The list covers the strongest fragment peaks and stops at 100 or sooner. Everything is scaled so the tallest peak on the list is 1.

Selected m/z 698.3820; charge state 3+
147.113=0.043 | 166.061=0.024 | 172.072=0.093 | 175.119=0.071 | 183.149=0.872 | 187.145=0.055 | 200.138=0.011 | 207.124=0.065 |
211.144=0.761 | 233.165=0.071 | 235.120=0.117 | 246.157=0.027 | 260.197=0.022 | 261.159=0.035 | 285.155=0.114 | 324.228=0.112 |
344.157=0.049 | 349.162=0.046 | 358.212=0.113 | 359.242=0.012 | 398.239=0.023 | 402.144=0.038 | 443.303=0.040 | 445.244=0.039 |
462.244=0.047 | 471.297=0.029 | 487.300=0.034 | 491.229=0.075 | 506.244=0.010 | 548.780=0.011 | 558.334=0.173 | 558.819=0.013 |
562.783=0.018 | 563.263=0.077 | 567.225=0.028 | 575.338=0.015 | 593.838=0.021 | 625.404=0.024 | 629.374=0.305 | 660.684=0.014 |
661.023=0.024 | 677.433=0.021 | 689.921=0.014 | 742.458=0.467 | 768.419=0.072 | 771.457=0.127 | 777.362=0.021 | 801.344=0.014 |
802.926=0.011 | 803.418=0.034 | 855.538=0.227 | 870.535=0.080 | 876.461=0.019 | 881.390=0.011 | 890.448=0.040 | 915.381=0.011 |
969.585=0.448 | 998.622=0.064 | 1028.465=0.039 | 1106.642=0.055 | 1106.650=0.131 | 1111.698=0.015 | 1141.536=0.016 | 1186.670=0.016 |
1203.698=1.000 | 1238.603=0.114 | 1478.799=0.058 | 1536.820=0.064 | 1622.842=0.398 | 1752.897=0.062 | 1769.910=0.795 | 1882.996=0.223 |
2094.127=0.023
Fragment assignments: 1203.698 (y11), 183.149 (a2), 1769.910 (y17), 211.144 (b2), 742.458 (y7), 969.585 (y9), 1622.842 (y16), 629.374 (y6), 855.538 (y8), 1882.996 (y18), 558.334 (b5), 235.120 (internal-PH), 1238.603 (b12), 358.212 (internal-PIF), 324.228 (b3), 175.119 (y1), 233.165 (internal-IF-CO), 207.124 (internal-PH-CO), 1752.897 (y17-NH3), 1478.799 (y14), 1106.642 (y10), 462.244 (internal-PHNI), 349.162 (internal-PHN), 443.303 (a4), 890.448 (b9), 445.244 (internal-PIFS), 261.159 (internal-IF), 487.300 (y4), 803.418 (y16-NH3++), 471.297 (b4), 246.157 (y2), 661.023 (y19+++ iso1), 593.838 (y11-NH3++), 876.461 (y17-H2O++), 562.783 (b11++), 1186.670 (y11-NH3), 660.684 (y19+++), 359.242 (y3), 802.926 (y16-H2O++)
Possible identities:
  LPIFSGSGMPHNILAAQIAR: confident, 99%
Mods: none
Molecular formula: C94H153N27O25S
Precursor error: -0.5 ppm
Matched intensity: 83%
Cleavages seen: 16 of 19
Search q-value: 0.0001
Taxon: Nitrososphaera viennensis
Precursor neutral mass: 2092.124 Da

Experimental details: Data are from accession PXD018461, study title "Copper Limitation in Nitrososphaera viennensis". Sampled organism(s): Nitrososphaera viennensis EN76. Experimental condition: strain: EN76; material: cells; treatment: copper limitation (TETA chelator); time: 13 days; extract: TRIzol protein extract. Protease: trypsin. Instrument = Q Exactive Plus. The software merged each recognised isotope cluster into one peak at charge 1.